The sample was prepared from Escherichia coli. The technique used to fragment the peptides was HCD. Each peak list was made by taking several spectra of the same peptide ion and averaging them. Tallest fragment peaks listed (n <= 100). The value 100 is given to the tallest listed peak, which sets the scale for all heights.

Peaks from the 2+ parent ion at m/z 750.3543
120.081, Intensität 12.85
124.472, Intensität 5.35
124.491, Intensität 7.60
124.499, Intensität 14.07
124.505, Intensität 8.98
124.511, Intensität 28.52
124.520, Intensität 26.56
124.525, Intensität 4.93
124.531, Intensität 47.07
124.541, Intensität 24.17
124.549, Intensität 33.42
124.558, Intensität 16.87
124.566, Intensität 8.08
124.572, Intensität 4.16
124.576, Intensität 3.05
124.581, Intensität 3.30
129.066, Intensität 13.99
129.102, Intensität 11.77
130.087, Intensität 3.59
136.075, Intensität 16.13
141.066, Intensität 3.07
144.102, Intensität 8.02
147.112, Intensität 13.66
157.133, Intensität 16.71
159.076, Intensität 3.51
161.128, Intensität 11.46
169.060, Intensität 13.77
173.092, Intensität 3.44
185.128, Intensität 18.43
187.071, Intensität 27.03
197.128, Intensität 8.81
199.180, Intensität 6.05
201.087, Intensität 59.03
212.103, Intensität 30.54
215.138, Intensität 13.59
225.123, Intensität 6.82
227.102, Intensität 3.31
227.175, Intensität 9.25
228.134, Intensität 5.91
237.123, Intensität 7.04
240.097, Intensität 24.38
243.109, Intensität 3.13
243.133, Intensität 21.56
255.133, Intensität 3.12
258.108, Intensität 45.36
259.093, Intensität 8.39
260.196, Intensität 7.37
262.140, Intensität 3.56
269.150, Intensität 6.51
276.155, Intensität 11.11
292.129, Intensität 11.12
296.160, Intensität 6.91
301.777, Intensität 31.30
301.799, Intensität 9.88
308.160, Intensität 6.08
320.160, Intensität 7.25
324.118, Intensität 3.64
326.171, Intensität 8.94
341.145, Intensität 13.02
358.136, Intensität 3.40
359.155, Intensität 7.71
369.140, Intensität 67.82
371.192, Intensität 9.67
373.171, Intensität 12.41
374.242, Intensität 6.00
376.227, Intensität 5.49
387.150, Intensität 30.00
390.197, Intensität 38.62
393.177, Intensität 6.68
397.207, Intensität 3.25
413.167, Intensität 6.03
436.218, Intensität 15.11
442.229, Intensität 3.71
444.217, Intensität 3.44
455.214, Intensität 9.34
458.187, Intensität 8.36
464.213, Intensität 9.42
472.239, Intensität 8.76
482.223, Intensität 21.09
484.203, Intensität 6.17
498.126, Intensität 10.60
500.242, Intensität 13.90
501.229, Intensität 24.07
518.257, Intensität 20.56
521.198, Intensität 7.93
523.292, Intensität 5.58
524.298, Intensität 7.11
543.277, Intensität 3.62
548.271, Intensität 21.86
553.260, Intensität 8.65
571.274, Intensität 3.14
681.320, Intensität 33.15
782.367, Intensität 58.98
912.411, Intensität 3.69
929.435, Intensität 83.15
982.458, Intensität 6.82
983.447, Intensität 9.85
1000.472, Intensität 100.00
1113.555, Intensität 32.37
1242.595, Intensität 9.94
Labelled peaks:
147.11: y1
276.16: y2
390.20: y3
518.26: y4
681.32: y5
782.37: y6
929.44: y7
1000.47: y8
1113.56: y9
1242.60: y10
187.07: b2
258.11: b3
387.15: b4
571.27: b6
982.46: b9
129.10: y1-H2O
130.09: y1-NH3
373.17: y3-NH3
500.24: y4-H2O
501.23: y4-NH3
912.41: y7-NH3
983.45: y8-NH3
548.27: y9-H2O++
169.06: b2-H2O
240.10: b3-H2O
369.14: b4-H2O
482.22: b5-H2O
553.26: b6-H2O
159.08: a2
359.16: a4
543.28: a6
129.07: int. GA
157.13: int. LA-CO
173.09: int. AE-CO
185.13: int. LA
201.09: int. AE
215.14: int. EL-CO
225.12: int. EL-H2O
243.11: int. QN
243.13: int. EL
292.13: int. YQ
320.16: int. AFT
371.19: int. GAEL
393.18: int. TYQ
120.08: imm. F
136.08: imm. Y
Best hit: EGAELAFTYQND[+14.0157]K - 98%
Mods: methylation on D12; Chemical formula: C66H98N16O24; From protein: Enoyl-[acyl-carrier-protein] reductase [NADH] FabI (fabI, P0AEK4); Location: 31-43